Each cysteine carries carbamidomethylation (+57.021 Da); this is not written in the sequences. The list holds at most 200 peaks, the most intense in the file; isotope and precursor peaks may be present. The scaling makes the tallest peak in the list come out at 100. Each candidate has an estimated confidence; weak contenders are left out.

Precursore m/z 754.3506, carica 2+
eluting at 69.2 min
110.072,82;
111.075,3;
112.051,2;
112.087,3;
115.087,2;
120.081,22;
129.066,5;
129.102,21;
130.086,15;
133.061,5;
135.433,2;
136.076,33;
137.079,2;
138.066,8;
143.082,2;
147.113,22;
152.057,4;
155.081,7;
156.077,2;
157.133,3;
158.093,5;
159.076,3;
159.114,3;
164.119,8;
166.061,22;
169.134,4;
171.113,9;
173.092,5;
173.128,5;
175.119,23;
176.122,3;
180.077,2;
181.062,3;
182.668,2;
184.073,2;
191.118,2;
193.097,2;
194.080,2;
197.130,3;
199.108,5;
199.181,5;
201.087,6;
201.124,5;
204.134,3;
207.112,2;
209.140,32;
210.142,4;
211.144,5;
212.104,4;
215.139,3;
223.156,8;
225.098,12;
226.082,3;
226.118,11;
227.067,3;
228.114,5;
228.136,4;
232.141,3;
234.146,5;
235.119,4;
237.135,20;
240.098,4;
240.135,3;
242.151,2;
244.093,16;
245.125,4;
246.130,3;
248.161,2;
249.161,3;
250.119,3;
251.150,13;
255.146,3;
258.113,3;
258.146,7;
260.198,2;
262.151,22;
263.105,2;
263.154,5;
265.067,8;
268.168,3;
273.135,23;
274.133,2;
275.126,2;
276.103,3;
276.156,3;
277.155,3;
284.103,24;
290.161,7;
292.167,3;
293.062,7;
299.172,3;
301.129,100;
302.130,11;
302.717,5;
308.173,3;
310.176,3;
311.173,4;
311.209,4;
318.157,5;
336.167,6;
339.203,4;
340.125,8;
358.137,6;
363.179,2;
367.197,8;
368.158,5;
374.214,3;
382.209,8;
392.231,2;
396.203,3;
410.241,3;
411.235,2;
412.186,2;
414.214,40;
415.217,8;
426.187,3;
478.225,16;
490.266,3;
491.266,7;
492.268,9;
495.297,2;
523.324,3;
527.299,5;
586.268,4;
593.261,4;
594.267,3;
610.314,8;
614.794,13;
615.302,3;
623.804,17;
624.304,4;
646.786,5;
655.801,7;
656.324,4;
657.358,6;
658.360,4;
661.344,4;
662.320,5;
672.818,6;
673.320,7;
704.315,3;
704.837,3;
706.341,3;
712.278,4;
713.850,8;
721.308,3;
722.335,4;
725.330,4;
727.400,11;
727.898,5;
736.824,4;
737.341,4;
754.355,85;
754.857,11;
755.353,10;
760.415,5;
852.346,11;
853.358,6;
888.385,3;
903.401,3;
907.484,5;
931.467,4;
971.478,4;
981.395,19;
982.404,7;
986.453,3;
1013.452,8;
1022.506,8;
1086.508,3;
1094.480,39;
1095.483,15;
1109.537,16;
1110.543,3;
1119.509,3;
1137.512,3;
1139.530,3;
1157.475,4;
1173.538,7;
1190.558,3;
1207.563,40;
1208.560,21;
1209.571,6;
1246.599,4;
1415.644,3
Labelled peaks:
ion	m/z
y1	175.119
y2	262.151
y4	478.225
y6	721.308
y7	852.346
y8	981.395
y9	1094.480
y10	1207.563
y11²⁺	672.818
b2	301.129
b3	414.214
b4	527.299
y1-NH3	158.093
y2-NH3	245.125
b3-H2O	396.203
a2	273.135
int HL-CO	223.156
int QD	244.093
int HL	251.150
imm. H	110.072
imm. R-NH3	112.087
imm. Y	136.076
imm. H iso1	111.075
imm. Y iso1	137.079
y1 iso1	176.122
y2 iso1	263.154
b2 iso1	302.130
b3 iso1	415.217
y11²⁺ iso1	673.320
y8 iso1	982.404
y9 iso1	1095.483
y10 iso1	1208.560
y10 iso2	1209.571
Candidates, best first:
1. YHLLEMQDSESR: 99%
Precursor mass error: +6.2 ppm | Share of listed intensity explained: 40% | Bonds covered: 9 of 11 | Protein match: Uncharacterized protein (CELE_Y32B12B.8, E3CTH4) | Position in protein: 16-27 | Protein's organism: Caenorhabditis elegans | Precursor neutral mass: 1506.687 Da | Order not shown by the fragments: Q7-D8, S9-E10
Looks chimeric with: TPHSDFVFANAM[Oxidation]R/2 at m/z 754.85, with b2 199.108, b3 336.167, y8 971.478, y9 1086.508, y10 1173.538

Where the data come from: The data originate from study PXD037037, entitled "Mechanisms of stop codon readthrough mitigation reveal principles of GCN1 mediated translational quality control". The study covers Caenorhabditis elegans and Homo sapiens. The peptides come from proteins digested with trypsin. The fragmentation method was HCD, and the measurements were made on Q Exactive HF.